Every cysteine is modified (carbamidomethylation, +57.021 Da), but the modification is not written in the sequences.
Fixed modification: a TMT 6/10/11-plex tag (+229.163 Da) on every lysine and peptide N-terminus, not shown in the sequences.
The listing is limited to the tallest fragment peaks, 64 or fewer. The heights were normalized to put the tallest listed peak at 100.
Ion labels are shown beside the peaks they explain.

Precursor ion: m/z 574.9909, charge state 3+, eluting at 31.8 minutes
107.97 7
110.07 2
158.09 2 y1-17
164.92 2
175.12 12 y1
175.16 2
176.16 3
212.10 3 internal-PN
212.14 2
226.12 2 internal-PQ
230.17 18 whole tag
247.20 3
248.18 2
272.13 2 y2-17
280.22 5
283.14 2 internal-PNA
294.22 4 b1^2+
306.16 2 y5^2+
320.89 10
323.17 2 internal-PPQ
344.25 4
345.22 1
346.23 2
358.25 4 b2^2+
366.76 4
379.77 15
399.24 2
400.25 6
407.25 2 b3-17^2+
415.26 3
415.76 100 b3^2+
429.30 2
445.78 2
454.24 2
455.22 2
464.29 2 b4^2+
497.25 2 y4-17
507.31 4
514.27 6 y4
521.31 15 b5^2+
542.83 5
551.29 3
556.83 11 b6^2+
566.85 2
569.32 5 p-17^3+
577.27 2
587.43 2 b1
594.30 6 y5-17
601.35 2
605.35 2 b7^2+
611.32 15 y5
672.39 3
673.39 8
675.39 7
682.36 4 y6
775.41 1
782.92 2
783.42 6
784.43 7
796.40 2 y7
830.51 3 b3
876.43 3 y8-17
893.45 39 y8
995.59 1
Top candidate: KQDPNAPPQNR (very strong, 99%)
Modified residues: only the fixed ones | Precursor error: -4.1 ppm | Taxon: Mus musculus | Observed mass: 1721.951 Da | Order taken from the database: P8-N10

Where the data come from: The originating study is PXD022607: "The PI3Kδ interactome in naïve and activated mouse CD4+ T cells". Species: Mus musculus. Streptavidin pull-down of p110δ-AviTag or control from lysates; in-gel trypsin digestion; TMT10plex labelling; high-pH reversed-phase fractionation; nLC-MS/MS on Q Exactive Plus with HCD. Conditions of this sample: material: CD4+ T cell blasts; extract: streptavidin affinity purification; mixed: p110δ-AviTag vs control pull-down, unstimulated vs TCR-stimulated. Enzyme used for proteolysis: trypsin. These are HCD spectra acquired on Q Exactive Plus.